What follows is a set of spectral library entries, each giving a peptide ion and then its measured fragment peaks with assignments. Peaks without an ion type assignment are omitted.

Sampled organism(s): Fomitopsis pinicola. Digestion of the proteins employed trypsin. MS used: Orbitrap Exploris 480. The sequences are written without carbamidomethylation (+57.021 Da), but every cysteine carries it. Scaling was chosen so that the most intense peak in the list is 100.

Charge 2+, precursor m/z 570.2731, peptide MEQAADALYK
129.102 53 y1-H2O
130.087 31 y1-NH3
136.076 31 imm(Y)
147.113 42 y1
233.096 100 a2
258.108 18 int EQ
261.091 32 b2
310.178 32 y2
389.154 19 b3
431.228 29 y8-H2O++
494.296 31 y4
609.329 28 y5
680.370 45 y6
751.399 50 y7
862.429 22 y8-NH3
Estimated probability: 0.99